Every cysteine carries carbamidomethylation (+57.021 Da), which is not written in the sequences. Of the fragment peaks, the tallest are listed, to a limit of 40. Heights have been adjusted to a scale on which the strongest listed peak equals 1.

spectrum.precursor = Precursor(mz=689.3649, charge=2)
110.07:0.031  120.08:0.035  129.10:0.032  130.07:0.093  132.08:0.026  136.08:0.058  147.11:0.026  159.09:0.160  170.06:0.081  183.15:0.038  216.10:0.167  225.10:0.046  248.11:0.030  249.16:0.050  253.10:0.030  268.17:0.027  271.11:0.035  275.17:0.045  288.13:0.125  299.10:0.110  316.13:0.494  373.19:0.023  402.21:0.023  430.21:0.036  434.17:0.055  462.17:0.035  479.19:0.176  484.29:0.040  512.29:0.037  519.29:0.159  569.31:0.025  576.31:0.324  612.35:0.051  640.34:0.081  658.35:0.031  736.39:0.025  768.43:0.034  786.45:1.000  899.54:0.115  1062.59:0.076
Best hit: WEYIPLGPFGAK - 99%
PTMs: none | Molecular formula: C69H96N14O16 | Calculated monoisotopic mass: 1376.7129 Da | Precursor error: +1.7 ppm | Explained intensity: 72% | Bond coverage: 7 of 11 | Organism: Apis mellifera | Neutral mass: 1376.715 Da | Order taken from the database: W1-E2, P5-L6, P8-F9, G10-A11
Peaks accounted for: y8 at 786.45, b2 at 316.13, y6 at 576.31, b3 at 479.19, imm W at 159.09, y5 at 519.29, a2 at 288.13, y9 at 899.54, y10 at 1062.59, imm Y at 136.08, y3 at 275.17, int(PLGPF) at 512.29, imm F at 120.08, y1-18 at 129.10, int(PLG) at 268.17, y1 at 147.11, int(PLGPFG) at 569.31, int(PFGA) at 373.19

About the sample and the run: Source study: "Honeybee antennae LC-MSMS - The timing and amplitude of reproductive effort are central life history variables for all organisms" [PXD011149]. The specimen is from Apis mellifera. Enzyme: trypsin. Note that the instrument was Q Exactive.